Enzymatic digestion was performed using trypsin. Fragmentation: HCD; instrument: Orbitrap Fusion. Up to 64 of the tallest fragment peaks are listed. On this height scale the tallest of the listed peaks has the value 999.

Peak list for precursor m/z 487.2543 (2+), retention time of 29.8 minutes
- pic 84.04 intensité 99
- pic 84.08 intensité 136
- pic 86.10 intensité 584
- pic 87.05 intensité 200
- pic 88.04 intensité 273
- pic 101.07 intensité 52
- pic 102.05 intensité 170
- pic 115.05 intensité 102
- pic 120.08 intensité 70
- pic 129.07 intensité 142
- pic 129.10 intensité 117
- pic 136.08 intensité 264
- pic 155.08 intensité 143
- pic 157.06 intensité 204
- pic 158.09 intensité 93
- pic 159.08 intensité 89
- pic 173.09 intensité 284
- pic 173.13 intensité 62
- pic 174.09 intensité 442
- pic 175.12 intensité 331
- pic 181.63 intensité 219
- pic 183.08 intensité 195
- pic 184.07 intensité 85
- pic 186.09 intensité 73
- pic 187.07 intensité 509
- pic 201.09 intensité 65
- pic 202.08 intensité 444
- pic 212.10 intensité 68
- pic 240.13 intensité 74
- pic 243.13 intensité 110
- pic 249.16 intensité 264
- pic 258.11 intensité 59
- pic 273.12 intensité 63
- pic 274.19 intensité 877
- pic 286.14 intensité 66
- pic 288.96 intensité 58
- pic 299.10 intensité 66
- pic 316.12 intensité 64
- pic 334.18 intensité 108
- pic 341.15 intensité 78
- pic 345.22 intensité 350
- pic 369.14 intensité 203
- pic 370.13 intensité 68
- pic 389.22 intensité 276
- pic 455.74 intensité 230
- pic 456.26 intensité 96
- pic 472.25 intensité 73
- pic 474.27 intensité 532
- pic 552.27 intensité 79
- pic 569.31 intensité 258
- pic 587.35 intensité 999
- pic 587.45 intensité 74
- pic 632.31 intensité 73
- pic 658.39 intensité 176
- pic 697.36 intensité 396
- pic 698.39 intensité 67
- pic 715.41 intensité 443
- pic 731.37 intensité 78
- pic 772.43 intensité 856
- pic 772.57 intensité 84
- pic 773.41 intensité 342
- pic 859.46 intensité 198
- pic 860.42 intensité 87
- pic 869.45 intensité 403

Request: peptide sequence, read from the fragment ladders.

For the precursor at m/z 487.2543 in charge state 2+, the neutral mass is 972.494 Da.

y ladder, starting at 19.018 for water plus a proton, read from the C-terminus:
y1 175.12: +156.10 = R
y3 345.22: +170.10 = perhaps A + V, or G + L/I (order unknown)
y4 474.27: +129.05 = E
y5 587.35: +113.08 = L/I
y6 658.39: +71.04 = A
y7 715.41: +57.02 = G
y8 772.43: +57.02 = G
y9 859.46: +87.03 = S
Subtracting the last y ion from MH+: 114.04 = N

b-ion series, N-terminus onward, starting at 1.007 (a proton):
b2 202.08: +201.07 = perhaps N + S (order unknown)
b? 316.12: +114.04 = a mass that would fit N, or G + G

The steps fix NSGGALE<gap 170.10>R, where a mass stands for residues that they leave open. Read L as L or I.

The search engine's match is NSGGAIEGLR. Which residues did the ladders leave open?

The gap of 170.10 is GL, calculated 170.106.
Peptide mass: 972.499 Da (calculated).

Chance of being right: 99%
Identified fragments: immonium E-18 at 84.04, immonium L/I at 86.10, a1 at 87.05, GA-28 internal at 101.07, immonium E at 102.05, GG internal at 115.05, GA internal at 129.07, y1-17 at 158.09, EG-28 internal at 159.08, a2 at 174.09, y1 at 175.12, b2-18 at 184.07, GGA internal at 186.09, EG internal at 187.07, b2 at 202.08, IE internal at 243.13, SGGA internal at 273.12, b4-17 at 299.10, b4 at 316.12, y3 at 345.22, b5-17 at 370.13, y4-18 at 456.26, y4 at 474.27, y5 at 587.35, y6 at 658.39, y7-17 at 698.39, y7 at 715.41, y8 at 772.43, y9 at 859.46